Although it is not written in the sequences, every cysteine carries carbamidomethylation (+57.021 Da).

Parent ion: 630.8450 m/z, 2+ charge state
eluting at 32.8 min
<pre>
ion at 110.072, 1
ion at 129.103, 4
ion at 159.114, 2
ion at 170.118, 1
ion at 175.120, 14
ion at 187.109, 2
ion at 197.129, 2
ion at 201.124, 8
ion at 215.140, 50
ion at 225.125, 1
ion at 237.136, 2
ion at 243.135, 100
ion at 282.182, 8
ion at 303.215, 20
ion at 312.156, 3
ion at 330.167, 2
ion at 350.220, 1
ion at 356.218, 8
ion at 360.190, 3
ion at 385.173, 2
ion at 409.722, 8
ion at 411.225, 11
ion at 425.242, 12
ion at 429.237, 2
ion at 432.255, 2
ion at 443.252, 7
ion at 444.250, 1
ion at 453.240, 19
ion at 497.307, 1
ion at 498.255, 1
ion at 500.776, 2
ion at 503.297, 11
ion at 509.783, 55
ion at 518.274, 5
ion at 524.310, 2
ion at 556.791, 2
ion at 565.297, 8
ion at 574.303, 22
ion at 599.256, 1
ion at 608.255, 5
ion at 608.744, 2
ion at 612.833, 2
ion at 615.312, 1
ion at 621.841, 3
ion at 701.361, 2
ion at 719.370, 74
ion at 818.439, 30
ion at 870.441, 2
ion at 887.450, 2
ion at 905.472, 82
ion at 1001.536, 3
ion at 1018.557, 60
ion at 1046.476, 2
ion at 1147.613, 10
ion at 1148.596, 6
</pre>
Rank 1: IEISVSEAEKR
Match confidence: very strong, 99%
Modified residues: none | Monoisotopic mass: 1259.6721 Da | Precursor error: +2.6 ppm | Bonds covered: 9 of 10 | From protein: Sorting nexin-4 (SNX4, O95219) | Position in protein: 58-68 | Species: Homo sapiens | Order taken from the database: S6-E7
Fragment annotation: 159.114 is internal SV-CO, 175.120 is y1, 187.109 is internal SV, 201.124 is internal IS, 215.140 is a2, 225.125 is b2-H2O, 243.135 is b2, 303.215 is y2, 312.156 is internal EIS-H2O, 330.167 is internal EIS, 356.218 is b3, 360.190 is y6++, 409.722 is y7++, 425.242 is b4-H2O, 429.237 is internal EISV, 432.255 is y3, 443.252 is b4, 453.240 is y8++, 500.776 is y9-H2O++, 503.297 is y4, 509.783 is y9++, 524.310 is b5-H2O, 565.297 is y10-H2O++, 574.303 is y10++, 615.312 is y5-NH3, 621.841 is p-H2O++, 701.361 is y6-H2O, 719.370 is y6, 818.439 is y7, 905.472 is y8, 1001.536 is y9-NH3, 1018.557 is y9

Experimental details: The sample was taken from Homo sapiens. Proteolysis: trypsin. Fragmentation used: HCD.